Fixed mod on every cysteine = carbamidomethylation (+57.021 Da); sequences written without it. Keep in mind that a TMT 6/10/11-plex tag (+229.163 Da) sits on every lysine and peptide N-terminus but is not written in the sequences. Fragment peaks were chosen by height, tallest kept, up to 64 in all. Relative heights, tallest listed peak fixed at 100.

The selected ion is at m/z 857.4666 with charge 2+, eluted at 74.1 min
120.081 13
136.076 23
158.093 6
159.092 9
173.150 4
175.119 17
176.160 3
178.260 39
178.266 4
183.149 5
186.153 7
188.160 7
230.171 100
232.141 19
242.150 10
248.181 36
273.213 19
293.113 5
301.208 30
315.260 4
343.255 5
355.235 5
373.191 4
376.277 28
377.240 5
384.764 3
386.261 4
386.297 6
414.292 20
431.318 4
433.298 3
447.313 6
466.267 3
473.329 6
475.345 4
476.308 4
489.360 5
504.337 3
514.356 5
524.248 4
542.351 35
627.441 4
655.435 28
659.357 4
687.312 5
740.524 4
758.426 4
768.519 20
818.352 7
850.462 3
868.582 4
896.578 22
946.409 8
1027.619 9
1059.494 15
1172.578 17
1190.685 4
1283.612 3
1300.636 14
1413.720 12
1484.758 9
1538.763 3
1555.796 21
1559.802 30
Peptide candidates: {"ALQLLQMYYEGR": "secure, 99%"}
Modifications: only the fixed ones
Molecular formula: C75[13C]4H125N18[15N]O21S
Monoisotopic mass: 1712.9123 Da
Precursor error: +3.7 ppm
Backbone bonds with an ion: 10 of 11
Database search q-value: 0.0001
Protein match: RNA cytidine acetyltransferase (Nat10, G3GYY4)
Protein positions: 644-655
Organism: Cricetulus griseus
Precursor neutral mass: 1712.919 Da
Assigned peaks:
136.076: Y immonium
158.093: y1-NH3
175.119: y1
230.171: whole tag
232.141: y2
242.150: LQ internal
273.213: a1
293.113: YE internal
301.208: b1
355.235: LQL internal
373.191: LQM internal
386.297: a2
414.292: b2
514.356: a3
524.248: y4
542.351: b3
627.441: a4
655.435: b4
687.312: y5
740.524: a5
768.519: b5
818.352: y6
868.582: a6
896.578: b6
946.409: y7
1027.619: b7
1059.494: y8
1172.578: y9
1190.685: b8
1283.612: y10-NH3
1300.636: y10
1413.720: y11

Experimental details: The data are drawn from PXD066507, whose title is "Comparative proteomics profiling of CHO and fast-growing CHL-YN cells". This sample is of Cricetulus griseus origin. Recorded for this sample: tmt channels: CHO-K1-IgG cells, CHL-YN-IgG cells, lung tissue (triplicates); fraction: 24. The digest was prepared with trypsin. The peptide ions were fragmented by HCD; the mass spectrometer was Orbitrap Fusion Lumos.